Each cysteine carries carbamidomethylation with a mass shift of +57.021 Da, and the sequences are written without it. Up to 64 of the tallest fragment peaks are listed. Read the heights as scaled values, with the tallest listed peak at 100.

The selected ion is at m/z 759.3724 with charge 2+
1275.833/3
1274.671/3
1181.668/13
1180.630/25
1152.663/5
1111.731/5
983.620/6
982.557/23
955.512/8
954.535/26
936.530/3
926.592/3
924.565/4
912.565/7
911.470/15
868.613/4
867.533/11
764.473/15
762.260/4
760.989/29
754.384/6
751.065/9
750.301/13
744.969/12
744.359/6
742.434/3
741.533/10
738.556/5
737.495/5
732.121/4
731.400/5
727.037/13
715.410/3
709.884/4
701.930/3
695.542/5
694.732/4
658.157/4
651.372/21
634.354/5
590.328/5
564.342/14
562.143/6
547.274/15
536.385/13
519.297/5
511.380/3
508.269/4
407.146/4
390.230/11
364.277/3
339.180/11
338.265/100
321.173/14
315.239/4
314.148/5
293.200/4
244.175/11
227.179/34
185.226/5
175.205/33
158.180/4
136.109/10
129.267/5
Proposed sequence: SRYEAFLSPEYR 60%; else other 40%
Neutral mass: 1516.730 Da
What each peak is: 547.274 is y9-H2O++, 911.470 is y7

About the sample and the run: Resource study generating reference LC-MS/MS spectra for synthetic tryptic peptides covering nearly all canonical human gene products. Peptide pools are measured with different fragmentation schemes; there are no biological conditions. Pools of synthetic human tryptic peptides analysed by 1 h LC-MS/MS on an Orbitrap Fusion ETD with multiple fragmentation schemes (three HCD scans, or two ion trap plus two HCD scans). Recorded for this sample: run type: standard. Note that fragmentation was by HCD. Source: synthetic peptides.